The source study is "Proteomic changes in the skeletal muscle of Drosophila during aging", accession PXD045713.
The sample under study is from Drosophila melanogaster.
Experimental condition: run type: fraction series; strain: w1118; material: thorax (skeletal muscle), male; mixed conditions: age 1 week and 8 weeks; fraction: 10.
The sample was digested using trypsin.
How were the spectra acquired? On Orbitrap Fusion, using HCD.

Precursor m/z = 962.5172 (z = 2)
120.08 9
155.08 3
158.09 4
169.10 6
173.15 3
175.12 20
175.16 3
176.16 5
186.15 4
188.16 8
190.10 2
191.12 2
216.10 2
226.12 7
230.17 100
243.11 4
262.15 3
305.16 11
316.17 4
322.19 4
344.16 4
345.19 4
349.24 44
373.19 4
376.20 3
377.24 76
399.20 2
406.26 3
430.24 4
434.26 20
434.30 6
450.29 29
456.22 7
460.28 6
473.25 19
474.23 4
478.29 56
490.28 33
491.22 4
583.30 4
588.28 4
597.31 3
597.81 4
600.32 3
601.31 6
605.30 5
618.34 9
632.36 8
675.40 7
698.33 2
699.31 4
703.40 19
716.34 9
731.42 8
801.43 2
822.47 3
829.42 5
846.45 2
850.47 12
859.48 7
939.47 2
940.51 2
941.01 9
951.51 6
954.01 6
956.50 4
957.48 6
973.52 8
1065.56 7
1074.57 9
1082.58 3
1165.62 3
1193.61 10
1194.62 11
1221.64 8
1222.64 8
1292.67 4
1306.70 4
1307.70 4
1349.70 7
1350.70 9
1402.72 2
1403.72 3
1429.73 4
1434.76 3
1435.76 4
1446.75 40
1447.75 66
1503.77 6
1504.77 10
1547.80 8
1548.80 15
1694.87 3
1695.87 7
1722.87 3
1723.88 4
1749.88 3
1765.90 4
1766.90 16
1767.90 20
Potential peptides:
1. [TMT6plex]-FTPGAFTNQIQPAFR	99%
Modified residues: a TMT 6/10/11-plex tag on the N-terminus
Chemical formula: C87[13C]4H135N22[15N]O23
Monoisotopic mass: 1923.0206 Da
Precursor mass error: -0.4 ppm
Intensity explained: 77%
Cleavages seen: 13 of 14
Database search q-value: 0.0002
Neutral mass: 1923.020 Da
Assigned peaks: 175.12 y(1) | 322.19 y(2) | 490.28 y(4) | 618.34 y(5) | 731.42 y(6) | 859.48 y(7) | 430.24 y(7)^2 | 973.52 y(8) | 1074.57 y(9) | 1221.64 y(10) | 1292.67 y(11) | 1349.70 y(12) | 1446.75 y(13) | 1547.80 y(14) | 377.24 b(1) | 478.29 b(2) | 632.36 b(4) | 703.40 b(5) | 850.47 b(6) | 951.51 b(7) | 1065.56 b(8) | 1193.61 b(9) | 1306.70 b(10) | 1434.76 b(11) | 158.09 y(1)-17 | 305.16 y(2)-17 | 376.20 y(3)-17 | 473.25 y(4)-17 | 601.31 y(5)-17 | 956.50 y(8)-17 | 1429.73 y(13)-17 | 460.28 b(2)-18 | 349.24 a(1) | 450.29 a(2) | 675.40 a(5) | 822.47 a(6) | 1165.62 a(9) | 954.01 p-17^2 | 155.08 int(PG) | 169.10 int(PA) | 216.10 int(TN) | 226.12 int(QP) | 243.11 int(NQ) | 316.17 int(PAF) | 344.16 int(TNQ) | 373.19 int(PGAF) | 474.23 int(PGAFT) | 491.22 int(FTNQ) | 588.28 int(PGAFTN) | 120.08 imm(F) | 230.17 cleaved tag | 1194.62 b(9) isotope | 1222.64 y(10) isotope | 1307.70 b(10) isotope | 1350.70 y(12) isotope | 1435.76 b(11) isotope | 1447.75 y(13) isotope